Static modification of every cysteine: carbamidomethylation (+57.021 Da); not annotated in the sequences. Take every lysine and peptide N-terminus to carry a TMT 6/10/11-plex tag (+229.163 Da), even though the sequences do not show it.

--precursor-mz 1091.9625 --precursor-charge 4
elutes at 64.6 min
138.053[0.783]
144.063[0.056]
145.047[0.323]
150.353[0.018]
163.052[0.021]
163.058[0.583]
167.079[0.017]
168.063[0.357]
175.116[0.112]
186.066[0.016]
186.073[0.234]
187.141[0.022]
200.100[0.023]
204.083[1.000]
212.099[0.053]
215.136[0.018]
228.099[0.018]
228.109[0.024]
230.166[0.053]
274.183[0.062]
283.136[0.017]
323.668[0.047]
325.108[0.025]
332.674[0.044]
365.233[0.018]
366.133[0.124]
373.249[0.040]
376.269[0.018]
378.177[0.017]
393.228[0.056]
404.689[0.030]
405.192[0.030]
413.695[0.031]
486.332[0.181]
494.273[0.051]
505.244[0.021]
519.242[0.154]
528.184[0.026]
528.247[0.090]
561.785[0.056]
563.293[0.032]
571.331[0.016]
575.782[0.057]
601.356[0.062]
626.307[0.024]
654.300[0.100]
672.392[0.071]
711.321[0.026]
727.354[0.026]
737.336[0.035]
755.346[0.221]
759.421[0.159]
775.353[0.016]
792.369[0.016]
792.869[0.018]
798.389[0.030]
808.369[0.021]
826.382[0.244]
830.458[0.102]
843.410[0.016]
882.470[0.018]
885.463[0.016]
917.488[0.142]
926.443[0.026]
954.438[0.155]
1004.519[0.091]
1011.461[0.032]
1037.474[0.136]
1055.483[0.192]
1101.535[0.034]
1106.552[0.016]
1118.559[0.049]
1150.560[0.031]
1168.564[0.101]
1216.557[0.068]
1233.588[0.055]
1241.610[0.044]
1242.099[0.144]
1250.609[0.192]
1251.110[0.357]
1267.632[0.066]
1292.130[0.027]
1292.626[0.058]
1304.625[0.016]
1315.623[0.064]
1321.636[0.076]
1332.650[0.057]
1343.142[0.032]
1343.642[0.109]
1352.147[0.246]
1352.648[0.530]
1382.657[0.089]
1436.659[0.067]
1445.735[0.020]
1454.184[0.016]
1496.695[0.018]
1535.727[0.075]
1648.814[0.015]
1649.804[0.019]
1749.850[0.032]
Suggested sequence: YTCTAQTIVDNSSASADLVVR, glycosylated (about 1865 Da of glycan, composition uncertain)
Confidence in the match: 90%
Neutral mass: 4363.821 Da
Annotation: 138.05 (HexNAc fragment) | 144.06 (HexNAc fragment) | 168.06 (HexNAc-2H2O) | 175.12 (y1) | 186.07 (HexNAc-H2O) | 187.14 (int TI-CO) | 200.10 (int AQ) | 204.08 (HexNAc) | 215.14 (int TI) | 230.17 (tag ion) | 274.18 (y2) | 365.23 (a1) | 366.13 (HexHexNAc) | 373.25 (y3) | 393.23 (b1) | 486.33 (y4) | 494.27 (b2) | 528.18 (Hex2HexNAc) | 601.36 (y5) | 626.31 (a3) | 654.30 (b3) | 672.39 (y6) | 727.35 (a4) | 737.34 (b4-H2O) | 755.35 (b4) | 759.42 (y7) | 798.39 (a5) | 808.37 (Y4(4+)) | 826.38 (b5) | 830.46 (y8) | 917.49 (y9) | 926.44 (a6) | 954.44 (b6) | 1004.52 (y10) | 1037.47 (b7-H2O) | 1055.48 (b7) | 1101.54 (y11-NH3) | 1118.56 (y11) | 1150.56 (b8-H2O) | 1168.56 (b8) | 1216.56 (y12-NH3) | 1233.59 (y12) | 1250.61 (b9-NH3) | 1267.63 (b9) | 1315.62 (y13-NH3) | 1332.65 (y13) | 1352.15 (Y1(2+)) | 1352.65 (Y1(2+) 13C) | 1382.66 (b10) | 1445.74 (y14)

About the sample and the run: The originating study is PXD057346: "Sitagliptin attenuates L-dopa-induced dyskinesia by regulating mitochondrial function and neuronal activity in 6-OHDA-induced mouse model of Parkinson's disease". Taxon: Mus musculus. Conditions of this sample: run type: fraction series; material: striatum; mixed conditions: vehicle + L-dopa and sitagliptin + L-dopa; fraction: fraction 11. Digestion was done with trypsin. Data were collected with HCD fragmentation on Orbitrap Exploris 240.